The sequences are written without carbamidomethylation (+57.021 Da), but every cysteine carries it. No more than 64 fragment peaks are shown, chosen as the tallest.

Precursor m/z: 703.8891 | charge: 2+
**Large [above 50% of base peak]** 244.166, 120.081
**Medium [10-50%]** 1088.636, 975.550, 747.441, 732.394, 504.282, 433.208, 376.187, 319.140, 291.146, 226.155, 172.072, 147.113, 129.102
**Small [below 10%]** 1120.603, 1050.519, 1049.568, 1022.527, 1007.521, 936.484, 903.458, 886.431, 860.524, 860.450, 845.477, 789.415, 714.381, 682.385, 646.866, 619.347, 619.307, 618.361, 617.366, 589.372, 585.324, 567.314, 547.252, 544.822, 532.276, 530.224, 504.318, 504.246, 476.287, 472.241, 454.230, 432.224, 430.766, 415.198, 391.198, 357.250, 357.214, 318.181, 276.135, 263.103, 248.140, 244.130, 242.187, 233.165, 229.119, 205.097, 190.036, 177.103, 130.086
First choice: [Carbamyl]-AGFLDLKDFLPK
Estimated probability: 0.99
Also possible: none
Monoisotopic mass: 1405.7606 Da; Mass error: +2.2 ppm; Backbone bonds with an ion: 11 of 11; Organism: Homo sapiens; Observed mass: 1405.764 Da; Residues whose order the peaks leave open: none
Assigned peaks: 120.081 [imm F], 129.102 [y1-H2O], 130.086 [y1-NH3], 147.113 [y1], 172.072 [b2], 177.103 [int. GF-CO], 205.097 [int. GF], 226.155 [y2-H2O], 229.119 [int. LD], 242.187 [int. LK], 244.130 [int. KD], 244.166 [y2], 263.103 [int. DF], 291.146 [a3], 318.181 [int. GFL], 319.140 [b3], 357.214 [int. DLK], 357.250 [y3], 376.187 [int. FLD], 391.198 [int. KDF], 430.766 [y7²⁺], 432.224 [b4], 433.208 [int. GFLD], 472.241 [int. DLKD], 504.282 [int. LKDF], 504.318 [y4], 544.822 [y9²⁺], 547.252 [b5], 618.361 [y10²⁺], 619.347 [y5], 646.866 [y11²⁺], 747.441 [y6], 860.524 [y7], 886.431 [b8-NH3], 903.458 [b8], 975.550 [y8], 1022.527 [a9], 1050.519 [b9], 1088.636 [y9]

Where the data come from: The biological material was derived from Homo sapiens. The sample: clinical group: histologically normal; time: adult; material: natural killer cells; extract: basic reversed-phase peptide fractionation; method: basic reversed-phase fractionation, LTQ Orbitrap Elite; fraction: 08. The peptides come from proteins digested with trypsin. Dissociation method: HCD.